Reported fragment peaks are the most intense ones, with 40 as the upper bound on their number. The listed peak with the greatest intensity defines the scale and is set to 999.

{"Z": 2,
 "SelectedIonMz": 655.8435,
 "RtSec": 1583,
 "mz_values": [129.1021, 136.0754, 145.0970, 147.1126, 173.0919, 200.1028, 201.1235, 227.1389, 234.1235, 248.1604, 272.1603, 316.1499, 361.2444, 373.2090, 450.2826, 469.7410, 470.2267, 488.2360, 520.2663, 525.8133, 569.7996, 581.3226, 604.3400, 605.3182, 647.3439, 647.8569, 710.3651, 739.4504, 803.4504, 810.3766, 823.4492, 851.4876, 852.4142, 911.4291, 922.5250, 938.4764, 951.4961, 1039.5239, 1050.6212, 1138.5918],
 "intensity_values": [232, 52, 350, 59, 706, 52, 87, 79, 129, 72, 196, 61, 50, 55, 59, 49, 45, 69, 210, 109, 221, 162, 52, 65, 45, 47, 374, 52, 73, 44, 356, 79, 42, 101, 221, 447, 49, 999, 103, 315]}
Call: TAVTDIEMFRK
Reliability: confident, 99%
PTMs: none | Formula: C57H95N15O18S | Calculated monoisotopic mass: 1309.6700 Da | Error: +1.8 ppm | Matched intensity: 78% | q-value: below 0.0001 | Order not shown by the fragments: F9-R10
Peak annotations: 147.1126 -> y1; 450.2826 -> y3; 581.3226 -> y4; 710.3651 -> y5; 823.4492 -> y6; 938.4764 -> y7; 469.7410 -> y7^2+; 1039.5239 -> y8; 520.2663 -> y8^2+; 1138.5918 -> y9; 569.7996 -> y9^2+; 605.3182 -> y10^2+; 173.0919 -> b2; 272.1603 -> b3; 373.2090 -> b4; 488.2360 -> b5; 129.1021 -> y1-H2O; 470.2267 -> b5-H2O; 145.0970 -> a2; 201.1235 -> internal VT; 316.1499 -> internal VTD
Likely co-fragmented peptide: NFKAEVYVLTK (2+, m/z 656.37): 248.1604 -> y2; 361.2444 -> y3; 851.4876 -> y7; 922.5250 -> y8; 951.4961 -> b8; 1050.6212 -> y9

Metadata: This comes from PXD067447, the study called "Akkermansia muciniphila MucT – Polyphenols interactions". The sample was sourced from Akkermansia muciniphila ATCC BAA-835. The sample: strain: MucT (ATCC BAA-835); material: cells; medium: basal medium; treatment: vehicle control; time: 21 h. Protease for the digest: trypsin. Acquisition: HCD on Orbitrap Exploris 480.